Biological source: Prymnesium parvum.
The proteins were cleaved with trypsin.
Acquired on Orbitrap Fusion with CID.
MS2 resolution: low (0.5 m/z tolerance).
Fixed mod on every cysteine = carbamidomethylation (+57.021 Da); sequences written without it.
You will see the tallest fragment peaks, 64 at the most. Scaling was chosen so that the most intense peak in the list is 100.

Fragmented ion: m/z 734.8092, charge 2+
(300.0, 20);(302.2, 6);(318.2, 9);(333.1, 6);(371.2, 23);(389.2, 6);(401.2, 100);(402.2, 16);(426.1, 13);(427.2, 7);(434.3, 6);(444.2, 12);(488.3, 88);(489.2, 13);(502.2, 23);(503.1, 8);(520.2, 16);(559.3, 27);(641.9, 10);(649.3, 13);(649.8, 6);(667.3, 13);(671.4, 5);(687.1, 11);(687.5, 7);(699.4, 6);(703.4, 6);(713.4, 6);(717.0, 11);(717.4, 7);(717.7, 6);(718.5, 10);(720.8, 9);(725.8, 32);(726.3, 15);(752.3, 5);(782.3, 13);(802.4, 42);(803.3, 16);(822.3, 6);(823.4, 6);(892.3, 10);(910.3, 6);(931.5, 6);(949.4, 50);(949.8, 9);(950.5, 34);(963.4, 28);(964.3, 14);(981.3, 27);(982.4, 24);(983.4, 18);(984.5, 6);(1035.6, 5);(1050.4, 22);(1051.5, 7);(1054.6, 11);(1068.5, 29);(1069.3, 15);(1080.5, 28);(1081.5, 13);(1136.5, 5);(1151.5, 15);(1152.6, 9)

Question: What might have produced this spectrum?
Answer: EGMAMFDQASPER, probability 99%

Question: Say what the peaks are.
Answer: 401.2 is y(3) | 488.3 is y(4) | 949.4 is y(8) | 802.4 is y(7) | 725.8 is parent-H2O²⁺ | 1068.5 is b(10) | 1080.5 is y(9) | 963.4 is b(9)-H2O | 559.3 is y(5) | 981.3 is b(9) | 371.2 is b(4)-H2O | 502.2 is b(5)-H2O | 1050.4 is b(10)-H2O | 300.0 is b(3)-H2O | 402.2 is y(3)+i | 803.3 is y(7)+i | 520.2 is b(5) | 1151.5 is y(10) | 1069.3 is b(10)+i | 489.2 is y(4)+i | 1081.5 is y(9)+i | 649.3 is b(6)-H2O | 667.3 is b(6) | 782.3 is b(7) | 892.3 is b(8)-H2O | 641.9 is y(11)²⁺ | 1152.6 is y(10)+i | 318.2 is b(3) | 503.1 is b(5)-H2O+i | 687.5 is y(6) | 910.3 is b(8) | 931.5 is y(8)-H2O | 389.2 is b(4)